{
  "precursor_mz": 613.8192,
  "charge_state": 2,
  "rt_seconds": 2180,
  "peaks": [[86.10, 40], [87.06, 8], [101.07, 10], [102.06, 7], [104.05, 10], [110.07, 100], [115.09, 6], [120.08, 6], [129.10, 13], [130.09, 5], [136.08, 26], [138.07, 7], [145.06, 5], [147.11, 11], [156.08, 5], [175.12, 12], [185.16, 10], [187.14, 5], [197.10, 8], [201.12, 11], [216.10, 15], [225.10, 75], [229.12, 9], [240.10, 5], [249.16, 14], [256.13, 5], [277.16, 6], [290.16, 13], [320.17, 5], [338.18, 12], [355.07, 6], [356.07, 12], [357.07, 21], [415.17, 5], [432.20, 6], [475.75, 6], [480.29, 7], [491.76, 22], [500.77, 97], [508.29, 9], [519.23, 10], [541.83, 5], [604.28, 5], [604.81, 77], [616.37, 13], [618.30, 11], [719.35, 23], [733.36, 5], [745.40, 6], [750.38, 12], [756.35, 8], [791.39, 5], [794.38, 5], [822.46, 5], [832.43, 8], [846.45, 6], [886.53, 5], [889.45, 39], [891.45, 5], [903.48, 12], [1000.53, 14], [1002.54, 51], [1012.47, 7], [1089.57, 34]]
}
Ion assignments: {"y1": 175.12, "y3": 432.20, "y4": 519.23, "y5": 618.30, "y6": 719.35, "y7": 832.43, "y8": 889.45, "y9": 1002.54, "y10": 1089.57, "b2": 225.10, "b3": 338.18, "b5": 508.29, "y3-17": 415.17, "b3-18": 320.17, "a2": 197.10, "a5": 480.29, "prec-18(2+)": 604.81, "internal SL": 201.12, "imm. L/I": 86.10, "imm. H": 110.07}
Putative IDs:
1. HSLGLTVSPC[Carbamidomethyl]R, 99%
Mods: carbamidomethylation on C10 | From protein: Uncharacterized protein C14orf93 (C14orf93, Q9H972) | Taxon: Homo sapiens | Observed mass: 1225.624 Da | Residues whose order the peaks leave open: P9-C10

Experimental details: The sample derives from Homo sapiens. Sample details: strain: U2OS; treatment: hydroxyurea; time: 2 h; extract: His10-SUMO-2 conjugate purification (denaturing). Protein digestion was performed with trypsin. The method of fragmentation was HCD.